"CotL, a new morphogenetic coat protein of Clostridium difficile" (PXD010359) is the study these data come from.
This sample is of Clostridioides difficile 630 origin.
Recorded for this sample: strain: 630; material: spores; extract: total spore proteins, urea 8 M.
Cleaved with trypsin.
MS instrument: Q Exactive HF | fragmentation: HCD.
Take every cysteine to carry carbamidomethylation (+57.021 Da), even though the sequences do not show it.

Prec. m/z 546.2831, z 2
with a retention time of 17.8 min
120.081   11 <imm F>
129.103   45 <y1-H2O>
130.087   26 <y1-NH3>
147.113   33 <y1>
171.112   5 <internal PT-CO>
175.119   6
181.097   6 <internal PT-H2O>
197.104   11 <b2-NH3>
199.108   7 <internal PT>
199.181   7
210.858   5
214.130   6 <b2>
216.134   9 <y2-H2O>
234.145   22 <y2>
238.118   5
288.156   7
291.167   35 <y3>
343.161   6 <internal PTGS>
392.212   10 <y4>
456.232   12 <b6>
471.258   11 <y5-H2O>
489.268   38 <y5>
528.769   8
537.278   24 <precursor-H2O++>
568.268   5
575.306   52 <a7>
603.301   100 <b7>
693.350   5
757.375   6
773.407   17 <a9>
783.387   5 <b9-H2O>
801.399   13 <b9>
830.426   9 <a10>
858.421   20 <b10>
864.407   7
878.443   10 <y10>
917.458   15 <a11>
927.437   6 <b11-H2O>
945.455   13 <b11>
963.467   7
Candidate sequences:
1) GRGGAGFPTGSK | 99%
Mods: none
Molecular formula: C46H74N16O15
Mass error: -0.3 ppm
Backbone bonds with an ion: 7 of 11
Species: Clostridioides difficile